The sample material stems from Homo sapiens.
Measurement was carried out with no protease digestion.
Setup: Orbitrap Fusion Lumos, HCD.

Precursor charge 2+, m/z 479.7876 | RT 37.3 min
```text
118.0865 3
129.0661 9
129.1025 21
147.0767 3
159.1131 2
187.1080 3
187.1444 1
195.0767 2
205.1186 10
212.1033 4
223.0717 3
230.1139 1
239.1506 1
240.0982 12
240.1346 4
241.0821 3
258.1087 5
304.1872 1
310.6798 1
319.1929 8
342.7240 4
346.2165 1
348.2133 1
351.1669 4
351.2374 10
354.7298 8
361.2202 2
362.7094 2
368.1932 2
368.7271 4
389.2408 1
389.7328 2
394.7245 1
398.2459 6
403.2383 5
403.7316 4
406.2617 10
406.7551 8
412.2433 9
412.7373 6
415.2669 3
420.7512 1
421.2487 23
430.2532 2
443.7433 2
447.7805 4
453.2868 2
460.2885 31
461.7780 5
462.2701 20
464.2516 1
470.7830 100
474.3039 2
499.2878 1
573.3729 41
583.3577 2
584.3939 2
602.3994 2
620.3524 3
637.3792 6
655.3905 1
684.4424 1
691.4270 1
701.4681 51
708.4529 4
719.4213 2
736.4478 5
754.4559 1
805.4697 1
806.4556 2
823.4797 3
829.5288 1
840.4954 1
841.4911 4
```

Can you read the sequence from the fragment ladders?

Precursor: m/z 479.7876; charge: 2+; neutral mass: 957.561 Da.

y ladder from the C-terminus, baseline water + proton = 19.018:
y1 118.0865: +99.0687 = V
y2 205.1186: +87.0321 = S
y3 304.1872: +99.0686 = V
y4 460.2885: +156.1013 = R
y5 573.3729: +113.0844 = L/I
y6 701.4681: +128.0952 = K
y7 829.5288: +128.0607 = Q
How far from the last y ion to MH+? 129.04 = E

b ladder from the N-terminus, baseline proton = 1.007:
b2 258.1087: +257.1014 = a gap consistent with A + W, or E + Q
b4 499.2878: +241.1791 = a gap consistent with K + L/I
b5 655.3905: +156.1027 = R
b6 754.4559: +99.0654 = V
b7 841.4911: +87.0352 = S
What remains between the final b ion and the whole peptide (MH+, less water)? 99.07 = V

The peptide that matches is EQKIRVSV, with a calculated mass of 957.561 Da. Note that the steps do not separate L from I.

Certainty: confident
Annotation:
precursor-H2O++ 470.7830
y6 701.4681
y5 573.3729
y4 460.2885
b7++ 421.2487
b2-H2O 240.0982
y2 205.1186
y6++ 351.2374
y7-H2O++ 406.2617
b7-H2O++ 412.2433
y7-NH3++ 406.7551
b5-H2O++ 319.1929
b5-H2O 637.3792
b7-NH3++ 412.7373
b6-H2O 736.4478
b2 258.1087
b6-H2O++ 368.7271
b7 841.4911
y6-NH3++ 342.7240
b2-NH3 241.0821
b7-H2O 823.4797
y2-H2O 187.1080
y1 118.0865
y7++ 415.2669
b3-H2O 368.1932
b5 655.3905
y6-NH3 684.4424
y3 304.1872
b6 754.4559
a2 230.1139
y7 829.5288
b4 499.2878